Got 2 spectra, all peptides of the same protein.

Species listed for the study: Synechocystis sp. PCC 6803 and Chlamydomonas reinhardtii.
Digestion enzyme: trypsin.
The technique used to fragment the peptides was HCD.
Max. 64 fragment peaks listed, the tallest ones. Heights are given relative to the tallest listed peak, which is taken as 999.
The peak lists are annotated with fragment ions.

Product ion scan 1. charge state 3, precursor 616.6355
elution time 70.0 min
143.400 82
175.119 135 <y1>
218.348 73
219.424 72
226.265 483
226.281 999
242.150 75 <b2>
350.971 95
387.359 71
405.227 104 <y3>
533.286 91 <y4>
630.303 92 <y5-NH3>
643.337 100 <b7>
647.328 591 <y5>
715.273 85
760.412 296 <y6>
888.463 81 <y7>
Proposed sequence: IQSSGGLSDDQINQMVR
Probability: 99%

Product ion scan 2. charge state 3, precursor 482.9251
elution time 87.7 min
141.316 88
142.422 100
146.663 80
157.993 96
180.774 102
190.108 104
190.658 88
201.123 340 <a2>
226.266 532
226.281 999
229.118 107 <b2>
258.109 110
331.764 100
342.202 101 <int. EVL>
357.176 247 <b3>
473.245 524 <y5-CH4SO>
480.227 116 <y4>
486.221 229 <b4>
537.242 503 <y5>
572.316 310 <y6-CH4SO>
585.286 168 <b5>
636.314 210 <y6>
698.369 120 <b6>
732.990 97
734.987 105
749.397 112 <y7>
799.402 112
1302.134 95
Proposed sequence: DIQEVLLVGGM[+15.9949]TR
Probability: 99%

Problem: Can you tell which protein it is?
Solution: Uncharacterized protein (CHLRE_09g393200v5, A0A2K3DDD4, Chlamydomonas reinhardtii).

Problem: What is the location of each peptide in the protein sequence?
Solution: DIQEVLLVGGMTR (365-377), IQSSGGLSDDQINQMVR (533-549).

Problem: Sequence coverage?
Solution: 30 out of 663 residues (5%).